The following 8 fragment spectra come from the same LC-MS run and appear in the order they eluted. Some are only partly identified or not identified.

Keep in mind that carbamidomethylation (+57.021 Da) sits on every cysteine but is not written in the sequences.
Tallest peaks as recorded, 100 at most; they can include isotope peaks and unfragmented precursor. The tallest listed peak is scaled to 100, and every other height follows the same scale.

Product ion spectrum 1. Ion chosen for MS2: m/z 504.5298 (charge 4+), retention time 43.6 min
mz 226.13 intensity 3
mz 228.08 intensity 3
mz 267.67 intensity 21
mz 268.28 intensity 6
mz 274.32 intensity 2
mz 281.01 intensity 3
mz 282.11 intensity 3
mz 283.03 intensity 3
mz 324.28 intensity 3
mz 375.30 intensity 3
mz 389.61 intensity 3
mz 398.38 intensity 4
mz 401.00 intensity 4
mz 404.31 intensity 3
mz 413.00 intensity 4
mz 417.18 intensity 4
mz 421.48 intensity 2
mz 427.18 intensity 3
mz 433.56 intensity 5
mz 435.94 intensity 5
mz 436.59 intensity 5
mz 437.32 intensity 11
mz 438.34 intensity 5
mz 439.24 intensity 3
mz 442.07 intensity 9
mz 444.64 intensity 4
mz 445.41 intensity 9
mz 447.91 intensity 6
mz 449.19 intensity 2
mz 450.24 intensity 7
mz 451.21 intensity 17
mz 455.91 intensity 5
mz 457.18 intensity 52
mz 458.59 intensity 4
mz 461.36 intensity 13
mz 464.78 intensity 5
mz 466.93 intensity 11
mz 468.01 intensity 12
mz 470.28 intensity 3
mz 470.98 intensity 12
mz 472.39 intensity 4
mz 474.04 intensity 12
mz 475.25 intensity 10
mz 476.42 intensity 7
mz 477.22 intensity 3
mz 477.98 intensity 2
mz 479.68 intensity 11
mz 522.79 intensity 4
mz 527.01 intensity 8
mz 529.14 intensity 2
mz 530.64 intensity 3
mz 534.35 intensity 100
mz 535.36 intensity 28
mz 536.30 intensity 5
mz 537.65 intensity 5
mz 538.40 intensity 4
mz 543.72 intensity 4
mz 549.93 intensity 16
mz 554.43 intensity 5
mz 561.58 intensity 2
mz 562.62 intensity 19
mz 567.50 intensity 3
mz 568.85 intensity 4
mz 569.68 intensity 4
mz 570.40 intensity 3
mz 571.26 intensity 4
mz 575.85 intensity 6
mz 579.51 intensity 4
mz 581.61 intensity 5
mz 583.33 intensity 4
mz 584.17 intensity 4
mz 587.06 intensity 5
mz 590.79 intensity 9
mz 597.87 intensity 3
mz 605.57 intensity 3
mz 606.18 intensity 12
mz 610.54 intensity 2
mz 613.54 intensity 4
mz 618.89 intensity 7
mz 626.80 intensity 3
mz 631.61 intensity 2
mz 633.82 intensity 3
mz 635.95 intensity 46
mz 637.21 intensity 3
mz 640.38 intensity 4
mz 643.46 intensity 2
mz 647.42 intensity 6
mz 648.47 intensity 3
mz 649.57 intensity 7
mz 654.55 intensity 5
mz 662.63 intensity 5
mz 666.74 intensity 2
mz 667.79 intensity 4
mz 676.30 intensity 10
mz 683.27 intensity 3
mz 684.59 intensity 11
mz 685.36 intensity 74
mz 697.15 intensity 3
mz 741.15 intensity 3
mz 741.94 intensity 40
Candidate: GRMHSKGKGIASSALPYVR (firm, 99%)
Annotation: 267.67 is y4^2; 437.32 is y3; 442.07 is b8^2; 457.18 is b14^3; 461.36 is b9-H2O^2; 527.01 is b10^2; 534.35 is y4; 535.36 is y4+i; 562.62 is b11^2; 606.18 is b12^2; 647.42 is y5; 648.47 is y5+i

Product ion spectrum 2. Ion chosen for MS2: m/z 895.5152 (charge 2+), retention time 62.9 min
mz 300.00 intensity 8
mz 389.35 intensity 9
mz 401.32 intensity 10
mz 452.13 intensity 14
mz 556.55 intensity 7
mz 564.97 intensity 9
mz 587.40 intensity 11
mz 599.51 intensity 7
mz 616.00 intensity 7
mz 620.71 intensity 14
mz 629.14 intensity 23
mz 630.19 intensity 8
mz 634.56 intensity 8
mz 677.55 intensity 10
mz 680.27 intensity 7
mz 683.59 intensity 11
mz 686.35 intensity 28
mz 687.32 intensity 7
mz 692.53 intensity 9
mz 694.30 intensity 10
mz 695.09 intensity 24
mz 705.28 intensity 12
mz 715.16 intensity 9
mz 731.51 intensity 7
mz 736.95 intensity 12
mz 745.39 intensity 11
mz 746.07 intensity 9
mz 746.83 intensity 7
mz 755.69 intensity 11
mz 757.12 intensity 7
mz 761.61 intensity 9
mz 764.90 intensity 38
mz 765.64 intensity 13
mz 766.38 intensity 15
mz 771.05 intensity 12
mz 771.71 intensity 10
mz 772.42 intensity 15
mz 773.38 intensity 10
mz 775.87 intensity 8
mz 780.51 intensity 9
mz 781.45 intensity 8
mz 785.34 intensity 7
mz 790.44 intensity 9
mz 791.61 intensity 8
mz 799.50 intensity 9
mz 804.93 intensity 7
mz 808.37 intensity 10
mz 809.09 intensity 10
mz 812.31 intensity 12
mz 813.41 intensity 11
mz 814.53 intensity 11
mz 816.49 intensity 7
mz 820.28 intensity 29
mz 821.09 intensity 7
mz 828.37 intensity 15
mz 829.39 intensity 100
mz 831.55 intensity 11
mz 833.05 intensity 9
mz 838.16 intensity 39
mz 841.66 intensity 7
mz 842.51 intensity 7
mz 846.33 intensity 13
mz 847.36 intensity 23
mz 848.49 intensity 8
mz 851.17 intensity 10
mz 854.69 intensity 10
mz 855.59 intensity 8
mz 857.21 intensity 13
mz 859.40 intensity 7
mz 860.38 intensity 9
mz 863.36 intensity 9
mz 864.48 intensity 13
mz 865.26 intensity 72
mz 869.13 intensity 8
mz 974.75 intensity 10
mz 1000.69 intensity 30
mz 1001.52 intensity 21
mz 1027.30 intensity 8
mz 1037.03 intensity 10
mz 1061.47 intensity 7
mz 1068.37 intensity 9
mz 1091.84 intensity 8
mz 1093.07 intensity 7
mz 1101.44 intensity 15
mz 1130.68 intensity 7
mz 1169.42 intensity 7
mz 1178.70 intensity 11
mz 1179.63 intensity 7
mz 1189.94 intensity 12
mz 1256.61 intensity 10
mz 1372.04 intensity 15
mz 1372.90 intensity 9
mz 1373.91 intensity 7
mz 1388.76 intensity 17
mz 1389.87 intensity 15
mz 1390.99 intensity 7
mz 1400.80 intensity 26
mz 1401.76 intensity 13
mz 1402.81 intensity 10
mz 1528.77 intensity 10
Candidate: DLATPISKFKEAVKKN at M+1 (firm, 99%)
Annotation: 300.00 is b3; 389.35 is y3; 401.32 is b4; 680.27 is b7-H2O; 695.09 is y12^2; 745.39 is y13^2; 764.90 is b14^2; 799.50 is y7-NH3; 808.37 is b8-H2O; 816.49 is y7; 829.39 is b15^2; 1101.44 is b10; 1178.70 is y10; 1179.63 is y10+i; 1388.76 is y12; 1389.87 is y12+i; 1400.80 is b13; 1401.76 is b13+i; 1528.77 is b14

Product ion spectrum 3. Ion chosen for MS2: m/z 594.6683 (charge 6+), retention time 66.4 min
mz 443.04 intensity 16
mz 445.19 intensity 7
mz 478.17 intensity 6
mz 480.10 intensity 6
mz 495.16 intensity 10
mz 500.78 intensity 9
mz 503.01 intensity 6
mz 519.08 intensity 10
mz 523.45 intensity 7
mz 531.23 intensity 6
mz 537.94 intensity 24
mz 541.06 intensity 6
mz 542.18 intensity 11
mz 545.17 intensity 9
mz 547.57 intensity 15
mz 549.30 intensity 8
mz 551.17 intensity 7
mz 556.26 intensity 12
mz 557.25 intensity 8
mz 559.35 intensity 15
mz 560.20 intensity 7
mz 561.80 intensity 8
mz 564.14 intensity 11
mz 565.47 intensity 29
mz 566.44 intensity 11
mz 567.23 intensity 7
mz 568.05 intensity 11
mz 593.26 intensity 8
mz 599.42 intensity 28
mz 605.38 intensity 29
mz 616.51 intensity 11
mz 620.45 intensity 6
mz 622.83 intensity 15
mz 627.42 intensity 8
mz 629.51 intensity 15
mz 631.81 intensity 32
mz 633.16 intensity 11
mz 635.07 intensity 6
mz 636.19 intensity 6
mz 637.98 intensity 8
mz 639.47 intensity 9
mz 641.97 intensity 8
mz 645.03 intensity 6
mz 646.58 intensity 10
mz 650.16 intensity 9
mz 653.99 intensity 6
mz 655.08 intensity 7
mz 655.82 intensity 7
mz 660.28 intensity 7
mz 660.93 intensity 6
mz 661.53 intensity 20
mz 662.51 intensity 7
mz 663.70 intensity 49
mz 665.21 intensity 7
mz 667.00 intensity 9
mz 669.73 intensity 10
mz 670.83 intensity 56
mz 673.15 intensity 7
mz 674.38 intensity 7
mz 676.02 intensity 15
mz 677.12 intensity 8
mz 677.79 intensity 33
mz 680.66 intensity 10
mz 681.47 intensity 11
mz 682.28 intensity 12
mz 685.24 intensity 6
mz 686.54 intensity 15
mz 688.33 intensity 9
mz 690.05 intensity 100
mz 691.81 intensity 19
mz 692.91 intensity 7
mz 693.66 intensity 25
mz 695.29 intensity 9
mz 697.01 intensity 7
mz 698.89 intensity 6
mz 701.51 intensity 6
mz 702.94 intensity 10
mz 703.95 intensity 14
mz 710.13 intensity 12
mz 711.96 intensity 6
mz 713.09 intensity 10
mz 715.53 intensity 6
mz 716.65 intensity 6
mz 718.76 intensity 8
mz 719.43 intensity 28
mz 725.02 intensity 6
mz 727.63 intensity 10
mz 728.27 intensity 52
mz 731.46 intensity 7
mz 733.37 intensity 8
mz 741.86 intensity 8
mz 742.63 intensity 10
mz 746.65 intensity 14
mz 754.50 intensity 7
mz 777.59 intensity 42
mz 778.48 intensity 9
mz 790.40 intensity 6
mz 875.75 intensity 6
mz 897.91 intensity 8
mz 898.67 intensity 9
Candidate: DALRKRLVTYHEQTTPVVEFYKKKGKWAAV at M+1 (fair, 70%); or other (speculative, 30%)
Annotation: 663.70 is y11^2; 677.79 is b11^2; 777.59 is y13^2

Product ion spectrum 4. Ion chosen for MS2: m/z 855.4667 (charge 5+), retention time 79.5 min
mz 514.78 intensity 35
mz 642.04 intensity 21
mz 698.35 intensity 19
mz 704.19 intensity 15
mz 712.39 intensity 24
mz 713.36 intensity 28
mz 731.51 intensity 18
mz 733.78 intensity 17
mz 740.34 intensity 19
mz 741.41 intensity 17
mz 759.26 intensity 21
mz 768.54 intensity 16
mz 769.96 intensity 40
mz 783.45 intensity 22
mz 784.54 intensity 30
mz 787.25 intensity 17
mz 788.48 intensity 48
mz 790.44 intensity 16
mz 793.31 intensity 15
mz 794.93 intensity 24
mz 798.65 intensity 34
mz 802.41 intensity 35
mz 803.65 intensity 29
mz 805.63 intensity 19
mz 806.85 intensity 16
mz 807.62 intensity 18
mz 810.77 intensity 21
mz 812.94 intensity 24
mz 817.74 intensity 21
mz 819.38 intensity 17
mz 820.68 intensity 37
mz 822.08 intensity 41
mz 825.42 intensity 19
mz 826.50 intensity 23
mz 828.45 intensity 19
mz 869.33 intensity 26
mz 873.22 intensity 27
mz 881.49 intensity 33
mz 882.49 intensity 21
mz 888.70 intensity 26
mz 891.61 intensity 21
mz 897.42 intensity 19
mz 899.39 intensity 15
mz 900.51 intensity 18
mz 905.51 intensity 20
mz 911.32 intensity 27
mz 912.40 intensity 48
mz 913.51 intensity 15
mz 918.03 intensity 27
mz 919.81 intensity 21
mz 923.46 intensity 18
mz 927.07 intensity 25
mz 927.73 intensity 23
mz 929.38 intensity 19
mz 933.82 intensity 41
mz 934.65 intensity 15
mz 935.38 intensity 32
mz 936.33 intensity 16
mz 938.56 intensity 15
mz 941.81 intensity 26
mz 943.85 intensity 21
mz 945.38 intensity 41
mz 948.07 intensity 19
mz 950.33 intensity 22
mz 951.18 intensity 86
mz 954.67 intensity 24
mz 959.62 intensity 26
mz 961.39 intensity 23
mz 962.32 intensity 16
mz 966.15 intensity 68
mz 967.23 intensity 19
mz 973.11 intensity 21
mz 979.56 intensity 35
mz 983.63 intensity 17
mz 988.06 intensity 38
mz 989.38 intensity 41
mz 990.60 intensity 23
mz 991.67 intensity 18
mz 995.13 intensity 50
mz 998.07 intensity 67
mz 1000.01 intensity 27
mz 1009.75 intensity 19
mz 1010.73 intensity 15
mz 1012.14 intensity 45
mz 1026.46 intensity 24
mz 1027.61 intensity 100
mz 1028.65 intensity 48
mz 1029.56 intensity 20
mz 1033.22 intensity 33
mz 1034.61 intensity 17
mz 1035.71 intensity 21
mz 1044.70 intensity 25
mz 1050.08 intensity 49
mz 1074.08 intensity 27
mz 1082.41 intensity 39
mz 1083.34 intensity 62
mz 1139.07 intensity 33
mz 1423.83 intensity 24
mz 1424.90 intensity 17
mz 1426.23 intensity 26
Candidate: DGIKESGVPRKDIWVTSKLWCNAHAPEAVPKALEKTLK at M+1 (good, 85%); or DGIKESGVPRKDIWVTSKLWCN[+0.9840]AHAPEAVPKALEKTLK (speculative, 5%)
Annotation for the leading candidate: 642.04 is b12^2; 731.51 is y6; 802.41 is y7; 881.49 is b23^3; 891.61 is b16^2; 1027.61 is y9; 1028.65 is y9+i; 1082.41 is y19^2; 1139.07 is y20^2; 1423.83 is y13; 1424.90 is y13+i

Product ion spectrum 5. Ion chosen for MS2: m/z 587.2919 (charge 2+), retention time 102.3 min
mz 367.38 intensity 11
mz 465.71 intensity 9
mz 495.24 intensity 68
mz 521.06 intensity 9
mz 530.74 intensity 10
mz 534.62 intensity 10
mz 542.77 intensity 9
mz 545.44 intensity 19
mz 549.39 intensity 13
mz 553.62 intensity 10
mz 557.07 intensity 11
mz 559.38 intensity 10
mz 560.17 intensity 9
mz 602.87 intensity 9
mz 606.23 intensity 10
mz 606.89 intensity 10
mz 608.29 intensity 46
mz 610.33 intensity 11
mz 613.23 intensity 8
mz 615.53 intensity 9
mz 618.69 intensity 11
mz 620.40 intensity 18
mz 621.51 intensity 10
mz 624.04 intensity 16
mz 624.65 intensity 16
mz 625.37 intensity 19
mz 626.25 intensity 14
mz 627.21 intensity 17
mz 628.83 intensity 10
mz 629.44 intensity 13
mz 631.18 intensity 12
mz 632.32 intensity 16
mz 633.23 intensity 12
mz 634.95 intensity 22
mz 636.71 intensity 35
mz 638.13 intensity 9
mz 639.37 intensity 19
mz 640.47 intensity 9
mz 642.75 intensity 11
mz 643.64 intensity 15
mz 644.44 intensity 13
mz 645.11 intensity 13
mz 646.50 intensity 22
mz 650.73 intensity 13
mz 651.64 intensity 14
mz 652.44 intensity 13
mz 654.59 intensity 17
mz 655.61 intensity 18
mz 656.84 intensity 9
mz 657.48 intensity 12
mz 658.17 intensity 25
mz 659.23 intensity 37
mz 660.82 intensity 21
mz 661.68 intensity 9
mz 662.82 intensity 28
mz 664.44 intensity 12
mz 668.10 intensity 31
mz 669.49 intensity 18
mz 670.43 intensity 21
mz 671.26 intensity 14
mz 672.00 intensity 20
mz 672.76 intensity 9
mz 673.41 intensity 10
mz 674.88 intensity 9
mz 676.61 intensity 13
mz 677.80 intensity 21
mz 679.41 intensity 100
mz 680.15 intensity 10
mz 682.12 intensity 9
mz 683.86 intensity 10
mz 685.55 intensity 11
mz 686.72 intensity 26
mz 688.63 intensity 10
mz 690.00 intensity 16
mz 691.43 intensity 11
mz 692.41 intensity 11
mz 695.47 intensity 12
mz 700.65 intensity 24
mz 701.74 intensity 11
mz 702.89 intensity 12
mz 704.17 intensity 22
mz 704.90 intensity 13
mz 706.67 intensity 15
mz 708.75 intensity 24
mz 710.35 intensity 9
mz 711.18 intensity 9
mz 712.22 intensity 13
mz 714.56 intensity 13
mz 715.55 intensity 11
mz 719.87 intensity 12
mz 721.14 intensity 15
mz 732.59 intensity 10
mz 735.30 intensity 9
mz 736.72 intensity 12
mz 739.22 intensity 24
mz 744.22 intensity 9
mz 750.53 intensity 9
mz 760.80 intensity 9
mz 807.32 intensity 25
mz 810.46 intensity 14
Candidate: unknown

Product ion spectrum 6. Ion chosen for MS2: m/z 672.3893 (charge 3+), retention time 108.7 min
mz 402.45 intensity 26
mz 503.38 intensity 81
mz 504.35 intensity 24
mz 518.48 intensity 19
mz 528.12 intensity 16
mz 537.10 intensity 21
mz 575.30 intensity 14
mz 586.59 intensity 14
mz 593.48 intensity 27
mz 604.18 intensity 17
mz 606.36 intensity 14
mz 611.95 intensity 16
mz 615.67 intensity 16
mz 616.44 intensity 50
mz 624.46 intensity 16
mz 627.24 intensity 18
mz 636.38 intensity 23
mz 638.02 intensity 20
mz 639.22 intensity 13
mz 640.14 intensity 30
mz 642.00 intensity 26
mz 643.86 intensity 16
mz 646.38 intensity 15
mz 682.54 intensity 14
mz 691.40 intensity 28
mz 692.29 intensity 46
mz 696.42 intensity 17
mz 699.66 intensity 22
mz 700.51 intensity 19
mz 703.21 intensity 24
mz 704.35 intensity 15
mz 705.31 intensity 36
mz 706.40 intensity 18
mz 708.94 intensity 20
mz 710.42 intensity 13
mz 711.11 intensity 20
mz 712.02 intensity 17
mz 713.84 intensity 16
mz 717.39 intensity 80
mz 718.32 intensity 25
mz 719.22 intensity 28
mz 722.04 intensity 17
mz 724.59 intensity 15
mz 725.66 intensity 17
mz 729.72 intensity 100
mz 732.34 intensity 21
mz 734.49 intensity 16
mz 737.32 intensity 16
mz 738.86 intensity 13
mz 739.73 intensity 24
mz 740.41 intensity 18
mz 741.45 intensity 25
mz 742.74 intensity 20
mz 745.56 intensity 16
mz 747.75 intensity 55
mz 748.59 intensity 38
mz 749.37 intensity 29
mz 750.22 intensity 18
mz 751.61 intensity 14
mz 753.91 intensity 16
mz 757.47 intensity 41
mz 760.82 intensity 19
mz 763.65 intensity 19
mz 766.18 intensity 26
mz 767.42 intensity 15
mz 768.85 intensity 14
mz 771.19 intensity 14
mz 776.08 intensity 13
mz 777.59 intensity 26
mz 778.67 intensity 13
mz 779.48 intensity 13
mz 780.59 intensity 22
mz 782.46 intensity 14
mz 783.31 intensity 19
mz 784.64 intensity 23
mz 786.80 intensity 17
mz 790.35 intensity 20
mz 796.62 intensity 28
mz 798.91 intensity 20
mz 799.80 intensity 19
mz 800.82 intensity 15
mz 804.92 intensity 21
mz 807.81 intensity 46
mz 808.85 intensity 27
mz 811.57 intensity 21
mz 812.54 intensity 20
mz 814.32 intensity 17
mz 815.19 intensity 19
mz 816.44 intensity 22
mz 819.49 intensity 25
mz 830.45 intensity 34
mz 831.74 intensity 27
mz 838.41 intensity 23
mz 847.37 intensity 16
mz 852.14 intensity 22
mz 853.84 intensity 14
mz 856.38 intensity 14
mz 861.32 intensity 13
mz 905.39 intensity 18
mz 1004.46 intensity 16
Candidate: EFLKPIQSELLTITNIR (firm, 99%)
Annotation: 503.38 is y4; 504.35 is y4+i; 518.48 is b4; 593.48 is b10^2; 616.44 is y5; 717.39 is y6; 718.32 is y6+i; 807.81 is b14^2; 830.45 is y7

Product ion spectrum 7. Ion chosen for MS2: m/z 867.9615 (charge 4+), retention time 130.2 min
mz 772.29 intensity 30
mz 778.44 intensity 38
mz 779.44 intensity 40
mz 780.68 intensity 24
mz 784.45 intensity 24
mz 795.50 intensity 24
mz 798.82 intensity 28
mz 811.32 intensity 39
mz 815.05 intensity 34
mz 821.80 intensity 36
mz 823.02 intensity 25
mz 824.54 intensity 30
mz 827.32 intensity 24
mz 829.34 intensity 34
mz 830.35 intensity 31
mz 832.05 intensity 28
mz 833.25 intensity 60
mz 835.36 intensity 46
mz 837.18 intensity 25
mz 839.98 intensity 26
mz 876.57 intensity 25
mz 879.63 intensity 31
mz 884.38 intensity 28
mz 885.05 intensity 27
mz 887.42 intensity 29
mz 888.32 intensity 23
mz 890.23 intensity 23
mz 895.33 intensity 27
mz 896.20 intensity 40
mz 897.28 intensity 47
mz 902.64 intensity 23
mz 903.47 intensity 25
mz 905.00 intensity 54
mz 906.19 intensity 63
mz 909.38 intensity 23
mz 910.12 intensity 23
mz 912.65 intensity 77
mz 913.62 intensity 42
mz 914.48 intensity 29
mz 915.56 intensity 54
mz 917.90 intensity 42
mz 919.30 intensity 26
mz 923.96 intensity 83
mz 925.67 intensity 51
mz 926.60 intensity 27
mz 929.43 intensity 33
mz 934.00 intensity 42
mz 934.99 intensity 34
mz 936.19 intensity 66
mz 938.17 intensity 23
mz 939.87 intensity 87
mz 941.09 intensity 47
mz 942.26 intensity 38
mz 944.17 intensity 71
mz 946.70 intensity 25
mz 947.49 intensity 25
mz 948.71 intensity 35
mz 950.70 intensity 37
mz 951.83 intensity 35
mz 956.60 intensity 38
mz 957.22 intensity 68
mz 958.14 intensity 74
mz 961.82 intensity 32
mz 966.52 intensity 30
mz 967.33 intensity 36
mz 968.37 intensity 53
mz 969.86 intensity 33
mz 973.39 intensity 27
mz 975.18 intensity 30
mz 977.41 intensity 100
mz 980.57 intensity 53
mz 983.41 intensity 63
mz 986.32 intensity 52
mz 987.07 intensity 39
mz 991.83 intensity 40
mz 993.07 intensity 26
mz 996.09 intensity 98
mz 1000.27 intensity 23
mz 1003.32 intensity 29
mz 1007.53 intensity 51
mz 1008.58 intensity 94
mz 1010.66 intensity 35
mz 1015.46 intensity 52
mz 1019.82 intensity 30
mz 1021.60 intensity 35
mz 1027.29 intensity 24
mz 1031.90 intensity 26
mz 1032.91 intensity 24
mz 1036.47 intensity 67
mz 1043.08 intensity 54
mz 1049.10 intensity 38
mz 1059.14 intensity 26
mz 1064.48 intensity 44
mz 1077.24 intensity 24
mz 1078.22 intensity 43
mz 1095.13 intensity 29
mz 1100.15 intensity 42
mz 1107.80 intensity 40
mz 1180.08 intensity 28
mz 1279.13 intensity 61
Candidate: DRLWNVQPTCALTGDGLLEGLAWLSQNAKLK at M+1 (tentative, 40%); or other (tentative, 60%)
Annotation: 784.45 is b6; 957.22 is y18^2; 1007.53 is y19^2

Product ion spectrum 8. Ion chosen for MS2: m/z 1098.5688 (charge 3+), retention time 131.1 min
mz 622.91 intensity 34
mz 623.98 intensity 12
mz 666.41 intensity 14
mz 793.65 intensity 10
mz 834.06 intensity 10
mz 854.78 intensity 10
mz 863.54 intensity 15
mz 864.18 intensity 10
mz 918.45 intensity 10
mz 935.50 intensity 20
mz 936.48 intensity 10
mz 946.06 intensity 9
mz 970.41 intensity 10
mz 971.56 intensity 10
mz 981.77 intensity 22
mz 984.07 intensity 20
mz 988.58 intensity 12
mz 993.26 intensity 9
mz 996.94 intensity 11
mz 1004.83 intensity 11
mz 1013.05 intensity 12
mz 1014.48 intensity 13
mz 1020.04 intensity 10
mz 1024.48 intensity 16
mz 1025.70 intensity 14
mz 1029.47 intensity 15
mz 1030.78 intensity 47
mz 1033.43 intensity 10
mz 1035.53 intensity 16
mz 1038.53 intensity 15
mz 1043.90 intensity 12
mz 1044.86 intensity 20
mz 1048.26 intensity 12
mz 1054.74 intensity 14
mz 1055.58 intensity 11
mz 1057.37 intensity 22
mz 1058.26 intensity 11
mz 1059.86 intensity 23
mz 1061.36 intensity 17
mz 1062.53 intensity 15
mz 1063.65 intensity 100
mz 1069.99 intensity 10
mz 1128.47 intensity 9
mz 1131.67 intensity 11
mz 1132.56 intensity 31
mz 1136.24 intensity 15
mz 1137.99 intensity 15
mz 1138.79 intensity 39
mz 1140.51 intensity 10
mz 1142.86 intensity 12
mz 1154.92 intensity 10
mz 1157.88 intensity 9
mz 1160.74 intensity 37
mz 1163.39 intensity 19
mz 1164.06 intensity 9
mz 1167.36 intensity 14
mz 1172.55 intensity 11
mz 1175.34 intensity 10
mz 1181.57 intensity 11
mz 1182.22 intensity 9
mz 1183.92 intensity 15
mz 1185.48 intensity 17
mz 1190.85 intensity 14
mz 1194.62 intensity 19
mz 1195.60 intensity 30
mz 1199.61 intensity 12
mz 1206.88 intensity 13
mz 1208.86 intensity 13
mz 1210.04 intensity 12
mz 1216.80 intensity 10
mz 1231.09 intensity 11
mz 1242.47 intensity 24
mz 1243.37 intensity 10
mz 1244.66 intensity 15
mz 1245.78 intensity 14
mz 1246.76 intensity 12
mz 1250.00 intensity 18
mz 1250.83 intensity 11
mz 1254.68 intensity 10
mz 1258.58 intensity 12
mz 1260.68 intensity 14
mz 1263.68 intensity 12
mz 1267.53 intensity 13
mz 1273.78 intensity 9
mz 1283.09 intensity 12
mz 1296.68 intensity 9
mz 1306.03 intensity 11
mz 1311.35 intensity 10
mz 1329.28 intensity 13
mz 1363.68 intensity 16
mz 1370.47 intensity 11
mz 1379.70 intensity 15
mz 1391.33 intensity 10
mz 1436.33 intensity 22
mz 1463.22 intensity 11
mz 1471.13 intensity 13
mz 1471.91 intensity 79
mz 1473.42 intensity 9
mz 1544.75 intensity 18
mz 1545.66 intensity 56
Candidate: DSRIKGYDPVISPALIQ[+0.9840]SELAASDETLAFVS (fair, 65%); or DSR[+0.9840]IKGYDPVISPALIQSELAASDETLAFVS (speculative, 10%); or DSRIKGYDPVISPALIQSELAASDETLAFVS at M+1 (speculative, 5%); or other (speculative, 20%)
Annotation for the leading candidate: 622.91 is b11^2; 935.50 is b8; 936.48 is b8+i; 971.56 is b18^2; 1014.48 is b9-H2O; 1030.78 is b29^3; 1063.65 is b30^3; 1131.67 is b10; 1244.66 is b11; 1245.78 is b11+i; 1329.28 is b25^2; 1379.70 is b26^2; 1436.33 is b27^2; 1471.91 is b28^2; 1545.66 is b29^2

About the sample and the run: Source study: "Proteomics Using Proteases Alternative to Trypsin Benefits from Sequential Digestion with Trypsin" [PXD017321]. Sampled organism(s): Schizosaccharomyces pombe OY26. The sample: strain: oy26; material: whole cell lysate; extract: in-gel digest with AspN. Digestion: Asp-N. Mass spectrometer LTQ Orbitrap Elite, fragmentation CID. Fragment tolerance: 0.5 m/z.